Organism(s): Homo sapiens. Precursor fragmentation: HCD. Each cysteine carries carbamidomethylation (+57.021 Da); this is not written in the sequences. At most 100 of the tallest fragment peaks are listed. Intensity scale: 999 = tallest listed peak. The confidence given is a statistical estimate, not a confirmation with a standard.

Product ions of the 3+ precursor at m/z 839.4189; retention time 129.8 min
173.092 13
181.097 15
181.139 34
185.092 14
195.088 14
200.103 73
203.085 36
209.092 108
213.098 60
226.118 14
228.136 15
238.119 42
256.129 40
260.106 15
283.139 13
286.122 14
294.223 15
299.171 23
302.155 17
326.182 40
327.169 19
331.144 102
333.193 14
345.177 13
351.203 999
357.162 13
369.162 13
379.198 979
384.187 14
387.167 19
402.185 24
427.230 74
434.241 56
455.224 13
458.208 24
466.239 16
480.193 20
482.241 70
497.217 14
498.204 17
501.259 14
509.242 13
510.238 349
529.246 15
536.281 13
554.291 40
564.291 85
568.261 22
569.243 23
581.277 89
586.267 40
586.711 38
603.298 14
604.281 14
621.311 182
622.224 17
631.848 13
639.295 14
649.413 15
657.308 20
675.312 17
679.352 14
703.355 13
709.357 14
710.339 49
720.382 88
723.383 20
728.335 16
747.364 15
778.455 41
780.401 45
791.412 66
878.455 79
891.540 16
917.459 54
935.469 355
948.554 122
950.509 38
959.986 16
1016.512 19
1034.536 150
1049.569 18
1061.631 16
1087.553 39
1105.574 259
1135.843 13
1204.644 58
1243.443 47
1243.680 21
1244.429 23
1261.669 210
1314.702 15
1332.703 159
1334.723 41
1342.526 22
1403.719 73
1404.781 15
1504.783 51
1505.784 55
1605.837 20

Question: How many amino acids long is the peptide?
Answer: It contains 27 residues.

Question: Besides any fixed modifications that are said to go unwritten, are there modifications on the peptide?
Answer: Yes - cyclisation to pyroglutamate on the N-terminus.

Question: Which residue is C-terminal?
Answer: Histidine, H.

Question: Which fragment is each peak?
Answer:
a(4): 351.203
b(4): 379.198
y(10): 935.469
b(5): 510.238
y(12): 1105.574
y(14): 1261.669
y(6): 621.311
y(15): 1332.703
y(11): 1034.536
b(2): 209.092
MAQ internal: 331.144
b(6): 581.277
y(7): 720.382
y(5): 564.291
y(9): 878.455
y(4): 427.230
AQ internal: 200.103
a(5): 482.241
y(8): 791.412
y(2): 213.098
y(13): 1204.644
y(17) M+1: 1505.784
y(10)-H2O: 917.459
y(17): 1504.783
a(3): 238.119
y(3): 326.182
MA internal: 203.085
AAGV internal: 299.171
y(18): 1605.837
y(6)-H2O++: 302.155
y(21)-NH3++: 959.986
y(15)-H2O: 1314.702
a(2): 181.097
QM internal: 260.106
AGV internal: 228.136
y(2)-H2O: 195.088
y(6)-H2O: 603.298
AT internal: 173.092
ATTA internal: 345.177

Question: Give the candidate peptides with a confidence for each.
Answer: (pyro)-QPGLMAQMATTAAGVAVGSAVGHTLGH (confident, 99%)

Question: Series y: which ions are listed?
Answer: y2, y3, y4, y5, y6, y7, y8, y9, y10, y11, y12, y13, y14, y15, y17 and y18.